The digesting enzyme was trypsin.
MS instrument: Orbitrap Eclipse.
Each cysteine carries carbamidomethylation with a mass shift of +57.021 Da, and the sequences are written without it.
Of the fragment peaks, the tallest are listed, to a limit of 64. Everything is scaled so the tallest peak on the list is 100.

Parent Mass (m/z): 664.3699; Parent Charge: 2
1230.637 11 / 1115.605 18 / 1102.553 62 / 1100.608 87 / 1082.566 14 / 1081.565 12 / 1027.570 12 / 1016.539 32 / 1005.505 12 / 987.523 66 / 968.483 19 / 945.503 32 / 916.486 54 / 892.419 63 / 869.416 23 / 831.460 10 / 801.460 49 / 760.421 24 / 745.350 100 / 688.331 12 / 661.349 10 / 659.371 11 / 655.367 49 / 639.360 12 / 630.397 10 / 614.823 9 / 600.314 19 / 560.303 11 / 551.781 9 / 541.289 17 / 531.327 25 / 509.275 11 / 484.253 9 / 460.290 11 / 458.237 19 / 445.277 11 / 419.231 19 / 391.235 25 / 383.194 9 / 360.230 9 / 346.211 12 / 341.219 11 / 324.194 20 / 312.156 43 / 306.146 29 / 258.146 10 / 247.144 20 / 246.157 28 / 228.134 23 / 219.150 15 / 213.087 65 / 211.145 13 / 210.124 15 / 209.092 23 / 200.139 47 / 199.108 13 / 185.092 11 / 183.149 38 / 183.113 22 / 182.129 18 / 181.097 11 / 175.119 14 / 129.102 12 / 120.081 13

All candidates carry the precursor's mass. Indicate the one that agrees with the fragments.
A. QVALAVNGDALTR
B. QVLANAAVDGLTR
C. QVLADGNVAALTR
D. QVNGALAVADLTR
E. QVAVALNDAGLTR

QVLADGNVAALTR, option C.

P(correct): 0.99
Identified fragments:
  175.119 y1
  200.139 a2
  210.124 b2-H2O
  228.134 b2
  324.194 b3-NH3
  341.219 b3
  460.290 y4
  509.275 b5-H2O
  531.327 y5
  630.397 y6
  655.367 precursor-H2O 2+
  801.460 y8
  916.486 y9
  987.523 y10
  1100.608 y11
Probably mixed in: EPPLFGTEPDAR [z=2] - y2 246.157, y4 458.237, y6 688.331, y7 745.350, y8 892.419, y9 1005.505, y10 1102.553